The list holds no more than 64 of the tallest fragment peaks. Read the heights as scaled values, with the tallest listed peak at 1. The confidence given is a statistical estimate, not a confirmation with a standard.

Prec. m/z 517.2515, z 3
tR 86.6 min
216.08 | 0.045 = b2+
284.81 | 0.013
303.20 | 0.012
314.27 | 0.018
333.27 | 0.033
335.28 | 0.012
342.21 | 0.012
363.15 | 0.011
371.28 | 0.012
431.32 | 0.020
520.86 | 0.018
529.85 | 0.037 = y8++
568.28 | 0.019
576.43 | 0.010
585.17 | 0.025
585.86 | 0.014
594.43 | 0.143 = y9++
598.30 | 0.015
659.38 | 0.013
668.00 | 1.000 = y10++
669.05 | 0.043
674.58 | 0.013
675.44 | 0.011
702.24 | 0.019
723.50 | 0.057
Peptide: SQFEELFTHQQR (0.99)
Modified residues: none; Molecular formula: C68H100N20O22; Error: +0.4 ppm; Share of listed intensity explained: 75%; Backbone bonds with an ion: 3 of 11; Organism: Bdellovibrio bacteriovorus; Order not fixed by the main ion series: S1-Q2, E5-R12

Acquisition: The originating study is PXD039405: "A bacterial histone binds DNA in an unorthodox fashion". The sample: organism: Bdellovibrio bacteriovorus; material: cells; extract: sucrose gradient top fraction (soluble cytosolic proteins); method: LTQ Orbitrap Velos, CID, 120 min stepped gradient. Enzyme: trypsin. Ion dissociation was performed by CID. Low-resolution MS/MS; allow 0.5 m/z on fragment masses.